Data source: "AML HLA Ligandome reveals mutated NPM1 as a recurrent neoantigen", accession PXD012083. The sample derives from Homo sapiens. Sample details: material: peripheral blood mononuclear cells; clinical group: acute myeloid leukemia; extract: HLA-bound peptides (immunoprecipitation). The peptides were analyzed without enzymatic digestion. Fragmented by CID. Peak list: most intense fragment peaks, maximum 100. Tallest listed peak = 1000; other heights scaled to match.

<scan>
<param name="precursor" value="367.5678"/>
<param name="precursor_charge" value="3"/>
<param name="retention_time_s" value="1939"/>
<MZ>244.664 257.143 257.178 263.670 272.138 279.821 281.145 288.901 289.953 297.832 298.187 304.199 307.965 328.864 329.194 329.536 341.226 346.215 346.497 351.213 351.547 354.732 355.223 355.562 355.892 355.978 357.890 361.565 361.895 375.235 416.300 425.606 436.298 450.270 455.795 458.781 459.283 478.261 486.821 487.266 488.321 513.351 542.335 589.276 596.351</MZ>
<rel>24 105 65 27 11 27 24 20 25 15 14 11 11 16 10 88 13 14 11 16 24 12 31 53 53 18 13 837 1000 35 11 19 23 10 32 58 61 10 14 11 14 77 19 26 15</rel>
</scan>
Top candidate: QKRLSLLRS [0.45] or QTVRKILSR [0.10]
Precursor neutral mass: 1099.682 Da
Marked peaks for the leading candidate:
361.895	precursor-NH3+++
361.565	precursor-H2O+++
375.235	y3
355.223	b6-NH3++
244.664	y4++
596.351	b5-NH3
488.321	y4
486.821	y8++
298.187	b5-H2O++
354.732	b6-H2O++